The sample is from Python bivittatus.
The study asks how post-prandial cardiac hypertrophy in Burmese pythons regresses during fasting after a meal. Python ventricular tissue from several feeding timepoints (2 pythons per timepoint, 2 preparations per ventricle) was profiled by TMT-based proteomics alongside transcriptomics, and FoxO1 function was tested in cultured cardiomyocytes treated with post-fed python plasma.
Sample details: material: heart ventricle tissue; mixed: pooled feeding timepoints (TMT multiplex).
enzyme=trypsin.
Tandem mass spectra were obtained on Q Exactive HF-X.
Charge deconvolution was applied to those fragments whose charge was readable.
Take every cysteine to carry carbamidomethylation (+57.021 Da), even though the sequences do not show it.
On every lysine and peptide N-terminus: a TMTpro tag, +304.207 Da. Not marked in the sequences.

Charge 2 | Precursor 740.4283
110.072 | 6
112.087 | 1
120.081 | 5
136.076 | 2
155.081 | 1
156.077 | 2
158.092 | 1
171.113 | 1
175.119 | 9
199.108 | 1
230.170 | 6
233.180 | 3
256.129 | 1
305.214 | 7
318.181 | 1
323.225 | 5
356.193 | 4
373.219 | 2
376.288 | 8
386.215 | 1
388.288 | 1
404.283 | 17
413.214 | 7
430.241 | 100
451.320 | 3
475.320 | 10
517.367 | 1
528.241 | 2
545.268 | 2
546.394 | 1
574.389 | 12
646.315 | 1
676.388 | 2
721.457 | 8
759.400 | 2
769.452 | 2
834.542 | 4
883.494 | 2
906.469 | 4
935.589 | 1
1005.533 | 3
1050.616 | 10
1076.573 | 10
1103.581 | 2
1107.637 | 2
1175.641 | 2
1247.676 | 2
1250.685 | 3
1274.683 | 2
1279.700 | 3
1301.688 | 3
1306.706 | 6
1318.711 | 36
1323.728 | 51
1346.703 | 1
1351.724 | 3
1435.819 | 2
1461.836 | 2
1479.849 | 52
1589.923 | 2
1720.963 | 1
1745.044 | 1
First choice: VAVFLTN(deam)GPTR (near certain)
Mods: deamidation on N7
Intensity explained: 65%
Bond coverage: 9 of 10
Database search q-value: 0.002
Organism: Python bivittatus
Peak annotations:
ion	m/z
immonium R-NH3	112.087
immonium F	120.081
internal-GP	155.081
y1-NH3	158.092
internal-AV	171.113
y1	175.119
internal-PT	199.108
internal-GPT	256.129
tag ion	305.214
internal-AVF	318.181
y3-NH3	356.193
y3	373.219
a1	376.288
b1	404.283
y4-NH3	413.214
y4	430.241
b2	475.320
y5-NH3	528.241
y5	545.268
a3	546.394
b3	574.389
y6	646.315
b4	721.457
y7	759.400
b5	834.542
y8	906.469
b6	935.589
y9	1005.533
b7	1050.616
y10	1076.573
b8	1107.637
prec	1479.849